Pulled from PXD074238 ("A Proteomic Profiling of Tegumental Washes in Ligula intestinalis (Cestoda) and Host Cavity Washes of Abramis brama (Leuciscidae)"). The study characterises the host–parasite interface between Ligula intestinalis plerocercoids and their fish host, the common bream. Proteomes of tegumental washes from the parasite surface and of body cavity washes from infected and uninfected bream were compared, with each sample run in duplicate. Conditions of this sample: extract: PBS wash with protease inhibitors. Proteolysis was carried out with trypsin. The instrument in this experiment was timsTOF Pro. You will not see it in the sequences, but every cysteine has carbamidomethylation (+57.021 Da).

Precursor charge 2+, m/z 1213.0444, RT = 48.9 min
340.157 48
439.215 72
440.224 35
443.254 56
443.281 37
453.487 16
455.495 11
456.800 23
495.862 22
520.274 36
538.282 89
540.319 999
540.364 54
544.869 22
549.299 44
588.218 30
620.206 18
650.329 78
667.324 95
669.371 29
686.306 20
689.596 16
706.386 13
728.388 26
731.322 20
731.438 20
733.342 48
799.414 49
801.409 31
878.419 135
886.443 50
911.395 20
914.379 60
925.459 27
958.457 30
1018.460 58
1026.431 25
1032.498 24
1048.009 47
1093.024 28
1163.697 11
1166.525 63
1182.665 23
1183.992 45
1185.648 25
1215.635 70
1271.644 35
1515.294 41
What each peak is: 439.215 -> b4; 443.254 -> y4; 520.274 -> b5-H2O; 538.282 -> b5; 540.319 -> y5; 667.324 -> b6; 911.395 -> b8; 1026.431 -> b9
Match: [Formyl]-DVPVVEDEDEPDLNYQPPAQK
Certainty: 35%